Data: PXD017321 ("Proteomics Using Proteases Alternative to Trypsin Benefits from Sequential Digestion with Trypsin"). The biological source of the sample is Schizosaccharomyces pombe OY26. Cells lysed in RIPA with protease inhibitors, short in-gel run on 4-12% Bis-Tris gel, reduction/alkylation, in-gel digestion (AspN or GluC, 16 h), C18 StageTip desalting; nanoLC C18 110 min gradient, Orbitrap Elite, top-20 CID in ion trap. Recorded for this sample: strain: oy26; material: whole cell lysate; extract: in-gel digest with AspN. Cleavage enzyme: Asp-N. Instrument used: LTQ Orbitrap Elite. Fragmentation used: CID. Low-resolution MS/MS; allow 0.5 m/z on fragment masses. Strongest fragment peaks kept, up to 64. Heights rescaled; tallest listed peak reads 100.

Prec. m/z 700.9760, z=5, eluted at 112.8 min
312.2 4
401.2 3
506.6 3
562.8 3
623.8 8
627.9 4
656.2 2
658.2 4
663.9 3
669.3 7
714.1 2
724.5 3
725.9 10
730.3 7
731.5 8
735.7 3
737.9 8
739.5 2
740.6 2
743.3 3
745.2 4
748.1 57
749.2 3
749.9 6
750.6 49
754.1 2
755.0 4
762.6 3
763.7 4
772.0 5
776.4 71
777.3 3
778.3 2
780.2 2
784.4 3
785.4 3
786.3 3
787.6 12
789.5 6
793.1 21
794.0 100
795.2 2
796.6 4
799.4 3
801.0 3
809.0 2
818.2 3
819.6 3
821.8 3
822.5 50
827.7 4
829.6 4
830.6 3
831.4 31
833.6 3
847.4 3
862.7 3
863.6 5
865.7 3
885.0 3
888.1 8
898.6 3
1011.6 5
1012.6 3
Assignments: y21+++ = 793.1 | b4 = 401.2 | b9 = 898.6 | b10 +L = 1011.6
Suggested sequence: DTLAIAQKGLIEGGETHLFTPMFLMIAKKPET (90%)
Modified residues: none
Precursor mass error: -0.6 ppm
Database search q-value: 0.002
Taxon: Schizosaccharomyces pombe
Observed mass: 3499.844 Da